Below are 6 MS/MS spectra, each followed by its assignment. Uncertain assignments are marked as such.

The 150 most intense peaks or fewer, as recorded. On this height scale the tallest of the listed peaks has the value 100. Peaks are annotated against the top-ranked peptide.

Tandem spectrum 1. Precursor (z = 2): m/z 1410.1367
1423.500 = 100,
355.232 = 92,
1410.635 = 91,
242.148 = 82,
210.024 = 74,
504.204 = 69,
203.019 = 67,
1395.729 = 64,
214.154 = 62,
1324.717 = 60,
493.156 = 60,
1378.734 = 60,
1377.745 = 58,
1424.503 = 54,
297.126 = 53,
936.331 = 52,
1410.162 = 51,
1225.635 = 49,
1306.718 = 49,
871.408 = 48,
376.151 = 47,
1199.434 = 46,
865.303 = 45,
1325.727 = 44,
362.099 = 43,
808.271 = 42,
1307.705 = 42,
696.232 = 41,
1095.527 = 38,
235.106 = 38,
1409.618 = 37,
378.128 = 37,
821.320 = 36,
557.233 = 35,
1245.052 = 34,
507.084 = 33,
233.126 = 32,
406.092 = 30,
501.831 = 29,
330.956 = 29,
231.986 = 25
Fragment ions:
mz,ion
214.154,a_2
242.148,b_2
297.126,y_2
355.232,b_3
362.099,int. MDD
376.151,int. PYD
378.128,int. DDF
493.156,int. DDFD
1095.527,b_10-NH3
1225.635,b_11
1306.718,b_12-H2O
1307.705,b_12-NH3
1324.717,b_12
1325.727,b_12 iso1
1377.745,b_13-H2O
1378.734,b_13-NH3
1395.729,b_13
1409.618,precursor²⁺
1423.500,y_12
1424.503,y_12 iso1
Top candidate: QLIVDKANDDLVAGPYDAMDDFDFM at M+1
Probability: 0.90

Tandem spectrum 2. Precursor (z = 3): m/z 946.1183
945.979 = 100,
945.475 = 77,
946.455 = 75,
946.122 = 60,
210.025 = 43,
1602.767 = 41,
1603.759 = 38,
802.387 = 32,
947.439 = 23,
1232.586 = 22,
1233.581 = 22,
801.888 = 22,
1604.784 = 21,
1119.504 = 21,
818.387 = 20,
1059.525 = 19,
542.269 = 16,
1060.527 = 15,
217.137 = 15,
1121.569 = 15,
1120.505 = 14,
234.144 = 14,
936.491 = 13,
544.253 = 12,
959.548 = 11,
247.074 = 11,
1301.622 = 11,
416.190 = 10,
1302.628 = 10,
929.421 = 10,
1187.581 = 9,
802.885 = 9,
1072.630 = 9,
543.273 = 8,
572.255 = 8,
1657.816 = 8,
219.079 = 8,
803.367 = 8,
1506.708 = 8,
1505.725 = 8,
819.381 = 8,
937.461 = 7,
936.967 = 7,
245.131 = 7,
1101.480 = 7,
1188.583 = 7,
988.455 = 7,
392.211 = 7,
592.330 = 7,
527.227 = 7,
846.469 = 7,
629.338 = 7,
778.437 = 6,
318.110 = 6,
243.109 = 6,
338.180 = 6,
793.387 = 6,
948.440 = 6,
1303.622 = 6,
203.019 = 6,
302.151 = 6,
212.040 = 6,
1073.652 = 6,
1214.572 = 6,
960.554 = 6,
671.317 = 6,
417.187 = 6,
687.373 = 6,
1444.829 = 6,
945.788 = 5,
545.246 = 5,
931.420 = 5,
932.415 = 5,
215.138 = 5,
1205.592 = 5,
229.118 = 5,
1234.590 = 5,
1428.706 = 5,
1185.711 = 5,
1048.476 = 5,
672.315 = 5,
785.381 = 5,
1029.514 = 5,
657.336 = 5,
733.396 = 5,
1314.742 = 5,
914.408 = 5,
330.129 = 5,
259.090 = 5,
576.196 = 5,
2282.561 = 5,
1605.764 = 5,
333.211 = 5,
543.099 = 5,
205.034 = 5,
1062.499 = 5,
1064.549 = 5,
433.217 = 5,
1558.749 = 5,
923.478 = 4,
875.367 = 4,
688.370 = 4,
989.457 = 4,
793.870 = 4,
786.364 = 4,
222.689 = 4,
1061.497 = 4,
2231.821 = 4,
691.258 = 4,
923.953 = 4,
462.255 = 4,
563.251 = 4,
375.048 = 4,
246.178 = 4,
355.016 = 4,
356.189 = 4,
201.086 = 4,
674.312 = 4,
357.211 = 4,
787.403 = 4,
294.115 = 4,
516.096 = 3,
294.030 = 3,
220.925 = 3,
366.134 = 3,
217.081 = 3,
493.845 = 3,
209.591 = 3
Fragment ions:
mz,ion
217.137,a_2
245.131,b_2
302.151,b_3
338.180,y_2
416.190,int. PGFN
417.187,b_4
542.269,y_4
543.273,y_4 iso1
544.253,int. PGFNQ
657.336,int. PGFNQI
671.317,y_5
672.315,y_5 iso1
674.312,b_6
793.387,y_13-NH3²⁺
801.888,y_13²⁺
802.387,y_13²⁺ iso1
802.885,y_13²⁺ iso2
803.367,b_7
818.387,y_6
929.421,y_7-NH3
1048.476,b_10
1059.525,y_8
1060.527,y_8 iso1
1101.480,b_11-H2O
1119.504,b_11
1120.505,b_11 iso1
1187.581,y_9
1188.583,y_9 iso1
1214.572,b_12-H2O
1232.586,b_12
1233.581,b_12 iso1
1234.590,b_12 iso2
1301.622,y_10
1302.628,y_10 iso1
1303.622,y_10 iso2
1505.725,y_12
1602.767,y_13
1603.759,y_13 iso1
Top candidate: MLGDEKEGTSAIPGFNQIQFEGFYR at M+2
Probability: 0.99

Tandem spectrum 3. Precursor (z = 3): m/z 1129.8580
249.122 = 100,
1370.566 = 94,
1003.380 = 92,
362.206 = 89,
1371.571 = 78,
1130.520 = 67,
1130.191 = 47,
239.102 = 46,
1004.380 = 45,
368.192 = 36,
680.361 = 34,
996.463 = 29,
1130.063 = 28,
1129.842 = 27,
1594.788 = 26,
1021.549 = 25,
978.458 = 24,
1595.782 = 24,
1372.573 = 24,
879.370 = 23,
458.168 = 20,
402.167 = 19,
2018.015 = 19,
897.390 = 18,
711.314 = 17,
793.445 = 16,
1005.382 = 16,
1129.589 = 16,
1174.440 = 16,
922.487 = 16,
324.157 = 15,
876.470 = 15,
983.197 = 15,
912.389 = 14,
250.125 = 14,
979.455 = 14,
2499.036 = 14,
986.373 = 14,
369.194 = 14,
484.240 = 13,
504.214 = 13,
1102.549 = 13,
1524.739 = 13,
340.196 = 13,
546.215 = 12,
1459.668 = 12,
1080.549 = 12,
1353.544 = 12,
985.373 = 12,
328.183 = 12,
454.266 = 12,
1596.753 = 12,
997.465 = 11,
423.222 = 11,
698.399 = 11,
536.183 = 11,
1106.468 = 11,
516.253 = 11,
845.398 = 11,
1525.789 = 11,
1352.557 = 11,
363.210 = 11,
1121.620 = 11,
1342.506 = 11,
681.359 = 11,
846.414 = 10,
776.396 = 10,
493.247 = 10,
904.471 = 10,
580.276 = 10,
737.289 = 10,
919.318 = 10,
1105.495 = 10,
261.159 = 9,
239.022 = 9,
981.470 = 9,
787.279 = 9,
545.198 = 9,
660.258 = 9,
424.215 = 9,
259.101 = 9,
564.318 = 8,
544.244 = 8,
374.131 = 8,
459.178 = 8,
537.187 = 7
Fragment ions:
mz,ion
239.102,y_2
249.122,b_2
250.125,b_2 iso1
259.101,int. NSG
328.183,int. VVE
362.206,b_3
363.210,b_3 iso1
374.131,int. DNSG
402.167,y_3
423.222,int. PEPV
458.168,int. NPMD
459.178,y_4
493.247,b_4
545.198,int. PMDNS
546.215,y_5
580.276,b_5
660.258,y_6
985.373,y_9-H2O
986.373,y_9-H2O iso1
1003.380,y_9
1004.380,y_9 iso1
1005.382,y_9 iso2
1174.440,y_11
Top candidate: TFLMSDC[+57.0215]VVVEIPEPEPVPAGNPMDNSGYGY at M+3
Probability: 0.90

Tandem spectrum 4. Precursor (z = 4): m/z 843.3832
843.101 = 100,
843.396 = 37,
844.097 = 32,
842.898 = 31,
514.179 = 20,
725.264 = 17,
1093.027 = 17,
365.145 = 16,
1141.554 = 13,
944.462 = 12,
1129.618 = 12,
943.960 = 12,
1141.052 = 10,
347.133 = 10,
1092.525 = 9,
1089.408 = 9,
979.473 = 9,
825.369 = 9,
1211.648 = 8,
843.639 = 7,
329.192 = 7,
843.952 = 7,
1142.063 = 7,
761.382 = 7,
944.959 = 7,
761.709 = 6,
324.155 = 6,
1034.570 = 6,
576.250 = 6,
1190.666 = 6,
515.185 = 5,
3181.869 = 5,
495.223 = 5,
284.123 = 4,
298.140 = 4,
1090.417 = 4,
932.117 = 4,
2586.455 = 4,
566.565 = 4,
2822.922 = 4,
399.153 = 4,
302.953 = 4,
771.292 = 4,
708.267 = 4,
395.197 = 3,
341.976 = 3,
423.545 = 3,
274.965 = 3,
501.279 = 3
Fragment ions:
mz,ion
284.123,int. PAD
298.140,int. PEA
324.155,int. PPE
347.133,b_3-H2O
365.145,b_3
399.153,int. PADD
514.179,int. PADDD
515.185,int. PADDD iso1
943.960,y_16²⁺
944.462,y_16²⁺ iso1
944.959,y_16²⁺ iso2
979.473,y_17²⁺
1034.570,y_8
1089.408,b_10
1090.417,b_10 iso1
1092.525,y_19²⁺
1093.027,y_19²⁺ iso1
1141.052,y_20²⁺
1141.554,y_20²⁺ iso1
1142.063,y_20²⁺ iso2
1190.666,y_10
Top candidate: NSYPNPADDDPPEAPEDSMHGVSKFQQIQR at M+1
Probability: 0.90

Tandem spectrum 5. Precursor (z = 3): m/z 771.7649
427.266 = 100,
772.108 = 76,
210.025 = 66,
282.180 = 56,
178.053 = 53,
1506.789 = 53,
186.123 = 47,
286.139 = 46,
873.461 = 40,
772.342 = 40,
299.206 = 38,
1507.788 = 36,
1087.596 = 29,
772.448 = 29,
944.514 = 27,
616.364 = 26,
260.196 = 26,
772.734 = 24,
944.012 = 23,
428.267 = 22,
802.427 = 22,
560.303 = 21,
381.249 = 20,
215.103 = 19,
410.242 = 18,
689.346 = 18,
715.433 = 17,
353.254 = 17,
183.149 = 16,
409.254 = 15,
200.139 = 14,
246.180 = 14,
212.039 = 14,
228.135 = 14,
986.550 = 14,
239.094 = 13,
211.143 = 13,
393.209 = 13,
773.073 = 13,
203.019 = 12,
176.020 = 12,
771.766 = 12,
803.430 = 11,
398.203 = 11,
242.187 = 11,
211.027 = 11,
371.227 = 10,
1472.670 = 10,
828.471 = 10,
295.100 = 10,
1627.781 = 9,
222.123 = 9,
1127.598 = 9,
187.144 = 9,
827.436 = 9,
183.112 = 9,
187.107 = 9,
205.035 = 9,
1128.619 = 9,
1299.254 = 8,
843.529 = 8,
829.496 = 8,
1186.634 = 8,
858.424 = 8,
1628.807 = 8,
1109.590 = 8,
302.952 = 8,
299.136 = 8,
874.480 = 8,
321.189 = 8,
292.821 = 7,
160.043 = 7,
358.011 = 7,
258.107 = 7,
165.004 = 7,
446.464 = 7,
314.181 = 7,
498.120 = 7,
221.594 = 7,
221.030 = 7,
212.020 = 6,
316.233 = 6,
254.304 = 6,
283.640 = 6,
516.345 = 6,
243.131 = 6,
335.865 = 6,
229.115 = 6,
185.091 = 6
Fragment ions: no assignments
Top candidate: no peptide assigned

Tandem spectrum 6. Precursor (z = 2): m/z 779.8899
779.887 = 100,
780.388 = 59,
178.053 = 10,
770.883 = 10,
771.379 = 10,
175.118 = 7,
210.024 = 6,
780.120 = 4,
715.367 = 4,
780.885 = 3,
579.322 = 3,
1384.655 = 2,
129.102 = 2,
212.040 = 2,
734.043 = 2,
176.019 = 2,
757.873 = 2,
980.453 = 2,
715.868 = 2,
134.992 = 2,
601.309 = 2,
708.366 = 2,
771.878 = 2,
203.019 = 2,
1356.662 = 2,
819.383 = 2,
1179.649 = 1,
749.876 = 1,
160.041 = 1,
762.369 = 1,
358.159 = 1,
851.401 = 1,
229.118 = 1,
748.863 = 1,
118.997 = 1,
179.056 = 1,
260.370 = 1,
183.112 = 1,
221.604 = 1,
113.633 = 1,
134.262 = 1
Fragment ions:
mz,ion
175.118,y_1
229.118,b_2
358.159,b_3
579.322,y_5
601.309,y_10²⁺
708.366,y_6
715.367,y_12²⁺
715.868,y_12²⁺ iso1
770.883,precursor-H2O²⁺
771.379,precursor-H2O²⁺ iso1
771.878,precursor-H2O²⁺ iso2
779.887,precursor²⁺
780.388,precursor²⁺ iso1
780.885,precursor²⁺ iso2
851.401,b_7
980.453,b_8
1356.662,a_12
1384.655,b_12
Top candidate: EVELTKEESGFLR with a sodium ion in place of a proton (+21.982 Da) (unlocalised)
Probability: 0.90

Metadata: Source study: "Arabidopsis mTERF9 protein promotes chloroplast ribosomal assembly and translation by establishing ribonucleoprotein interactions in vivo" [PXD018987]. The material is from Arabidopsis thaliana. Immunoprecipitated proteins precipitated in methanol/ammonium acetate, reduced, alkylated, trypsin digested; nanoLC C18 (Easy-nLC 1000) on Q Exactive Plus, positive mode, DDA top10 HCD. Digestion of the proteins employed trypsin.